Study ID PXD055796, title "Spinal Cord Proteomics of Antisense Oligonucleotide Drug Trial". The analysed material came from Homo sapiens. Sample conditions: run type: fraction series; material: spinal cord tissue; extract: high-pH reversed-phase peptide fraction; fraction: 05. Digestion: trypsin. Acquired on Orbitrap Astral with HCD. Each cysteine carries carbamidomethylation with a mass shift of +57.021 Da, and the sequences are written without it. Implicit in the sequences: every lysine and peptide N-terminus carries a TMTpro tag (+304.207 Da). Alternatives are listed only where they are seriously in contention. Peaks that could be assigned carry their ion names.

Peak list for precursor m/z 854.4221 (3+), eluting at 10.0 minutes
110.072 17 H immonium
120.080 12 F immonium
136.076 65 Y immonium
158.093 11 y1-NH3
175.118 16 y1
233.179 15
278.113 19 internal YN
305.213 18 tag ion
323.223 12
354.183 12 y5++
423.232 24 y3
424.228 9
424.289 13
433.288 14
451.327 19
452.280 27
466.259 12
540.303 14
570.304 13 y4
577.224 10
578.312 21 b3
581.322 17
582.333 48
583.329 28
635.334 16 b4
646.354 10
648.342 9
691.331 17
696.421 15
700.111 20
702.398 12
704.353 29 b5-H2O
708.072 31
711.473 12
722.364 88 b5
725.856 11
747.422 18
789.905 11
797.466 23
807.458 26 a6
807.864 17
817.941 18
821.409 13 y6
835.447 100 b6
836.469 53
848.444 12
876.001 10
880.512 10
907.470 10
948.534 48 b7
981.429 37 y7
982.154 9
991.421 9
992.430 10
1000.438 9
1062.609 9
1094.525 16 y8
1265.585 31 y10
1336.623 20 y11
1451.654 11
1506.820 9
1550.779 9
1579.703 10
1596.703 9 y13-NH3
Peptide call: ASDGSLLYNAGNICNHFFTR (prob. 99%)
Modified residues: only the fixed ones; Precursor error: -0.3 ppm; Explained intensity: 51%; Measured neutral mass: 2560.244 Da